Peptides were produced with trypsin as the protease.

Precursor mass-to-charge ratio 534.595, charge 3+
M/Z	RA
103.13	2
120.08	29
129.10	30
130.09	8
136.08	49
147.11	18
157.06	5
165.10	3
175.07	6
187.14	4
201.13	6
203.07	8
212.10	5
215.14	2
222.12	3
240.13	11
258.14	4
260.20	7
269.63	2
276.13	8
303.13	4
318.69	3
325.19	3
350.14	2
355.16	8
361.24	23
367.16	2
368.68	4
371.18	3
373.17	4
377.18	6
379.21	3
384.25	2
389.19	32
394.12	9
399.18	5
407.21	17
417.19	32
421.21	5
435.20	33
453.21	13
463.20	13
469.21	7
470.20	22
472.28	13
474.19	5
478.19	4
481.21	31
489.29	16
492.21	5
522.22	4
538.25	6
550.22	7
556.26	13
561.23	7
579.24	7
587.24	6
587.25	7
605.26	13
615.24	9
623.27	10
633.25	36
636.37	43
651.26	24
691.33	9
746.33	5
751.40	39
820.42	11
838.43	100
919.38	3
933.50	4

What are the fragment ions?
y1 +K at 147.11, y2 +L at 260.20, y3 +T at 361.24, y5 +FQ at 636.37, y5++ at 318.69, y6 +D at 751.40, y7 +S at 838.43, b2 +EK at 258.14, b3 +D at 373.17, b5 +DY at 651.26, y1-H2O at 129.10, y1-NH3 at 130.09, y4-NH3 at 472.28, y7-H2O at 820.42, y8-H2O at 933.50, b2-H2O at 240.13, b3-H2O at 355.16, b5-H2O at 633.25, b6-H2O at 746.33, b7-H2O++ at 417.19, a5 at 623.27, int SD-CO at 175.07, int TL-CO at 187.14, int SD at 203.07, int TL at 215.14, int FQ at 276.13, int SDF at 350.14, int FQT at 377.18, int DDY at 394.12, int SDFQ at 478.19, int DFQT at 492.21, int KDDY at 522.22, imm(F) at 120.08, imm(Y) at 136.08

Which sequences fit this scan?
EKDDYLSDFQTLK [0.99]

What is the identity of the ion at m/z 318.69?
Peak at m/z 318.69, assigned y5++: the last 5 residues (FQTLK), charge 2+.